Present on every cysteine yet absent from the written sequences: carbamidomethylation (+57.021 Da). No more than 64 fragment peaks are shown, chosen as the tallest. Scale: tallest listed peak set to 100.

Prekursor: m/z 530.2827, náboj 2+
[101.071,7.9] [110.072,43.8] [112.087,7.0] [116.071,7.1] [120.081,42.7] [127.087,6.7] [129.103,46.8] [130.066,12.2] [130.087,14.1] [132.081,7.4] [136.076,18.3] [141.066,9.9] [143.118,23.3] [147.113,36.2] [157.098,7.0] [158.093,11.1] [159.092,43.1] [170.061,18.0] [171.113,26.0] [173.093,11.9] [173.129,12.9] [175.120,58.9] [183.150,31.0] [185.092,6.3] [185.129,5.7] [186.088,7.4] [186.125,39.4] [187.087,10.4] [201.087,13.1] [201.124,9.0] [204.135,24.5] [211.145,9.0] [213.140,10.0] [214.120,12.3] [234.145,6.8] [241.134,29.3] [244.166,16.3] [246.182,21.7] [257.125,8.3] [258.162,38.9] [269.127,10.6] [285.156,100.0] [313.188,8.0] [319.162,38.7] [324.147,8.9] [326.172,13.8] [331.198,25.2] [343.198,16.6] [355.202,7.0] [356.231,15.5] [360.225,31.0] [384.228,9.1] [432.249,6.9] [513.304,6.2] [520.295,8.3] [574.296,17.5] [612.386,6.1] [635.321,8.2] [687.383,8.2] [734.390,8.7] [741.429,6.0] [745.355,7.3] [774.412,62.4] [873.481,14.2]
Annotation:
immonium Q: 101.071
immonium R-17: 112.087
y1-17: 158.093
immonium W: 159.092
y1: 175.120
a2: 258.162
int. GVQ: 285.156
y5: 574.296
y6: 687.383
y7: 774.412
y8: 873.481
Best hit: WVSLGVQDR
Match confidence: 0.99
PTMs: none
Monoisotopic mass: 1058.5509 Da
Explained intensity: 30%
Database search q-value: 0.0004
Organism: Neurospora crassa
Residues whose order the peaks leave open: G5-D8

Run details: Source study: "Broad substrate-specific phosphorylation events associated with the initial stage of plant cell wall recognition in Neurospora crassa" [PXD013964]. Taxon: Neurospora crassa. Sample conditions: strain: FGSC 2489; genotype: wild type; medium: Vogel's salts, pre-grown on 2% sucrose; treatment: cellobiose; dose: 0.5%; time: 2 minute. Proteins were proteolysed with trypsin. MS used: Q Exactive.